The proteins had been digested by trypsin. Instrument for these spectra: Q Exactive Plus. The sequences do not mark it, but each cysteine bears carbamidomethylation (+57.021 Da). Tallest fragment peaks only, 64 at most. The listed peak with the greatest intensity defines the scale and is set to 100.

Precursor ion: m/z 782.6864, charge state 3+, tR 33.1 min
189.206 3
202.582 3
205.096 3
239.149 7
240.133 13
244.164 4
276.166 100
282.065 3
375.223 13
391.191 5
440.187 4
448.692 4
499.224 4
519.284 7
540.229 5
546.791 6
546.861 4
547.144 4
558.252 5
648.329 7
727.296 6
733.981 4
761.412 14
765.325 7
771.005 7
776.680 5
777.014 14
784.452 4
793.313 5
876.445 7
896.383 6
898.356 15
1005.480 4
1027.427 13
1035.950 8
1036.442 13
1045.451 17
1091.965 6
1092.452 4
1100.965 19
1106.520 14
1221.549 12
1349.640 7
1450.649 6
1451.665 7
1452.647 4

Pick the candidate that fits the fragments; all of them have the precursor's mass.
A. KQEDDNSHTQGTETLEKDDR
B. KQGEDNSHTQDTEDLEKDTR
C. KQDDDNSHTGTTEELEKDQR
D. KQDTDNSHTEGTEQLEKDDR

The answer is KQGEDNSHTQDTEDLEKDTR, option B.

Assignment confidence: near certain, 99%
Matched peaks:
276.17  y2
391.19  y3
519.28  y4
648.33  y5
761.41  y6
876.45  y7
1005.48  y8
1106.52  y9
1221.55  y10
1349.64  y11
1450.65  y12
1045.45  y18++
558.25  b5
896.38  b8
448.69  b8++
499.22  b9++
793.31  b14++
1035.95  b18++
1036.44  y18-H2O++
1100.97  y19-NH3++
239.15  b2-H2O
240.13  b2-NH3
440.19  b8-NH3++
727.30  b13-NH3++
1027.43  b18-NH3++
776.68  precursor-H2O+++
777.01  precursor-NH3+++
1451.67  y12 isotope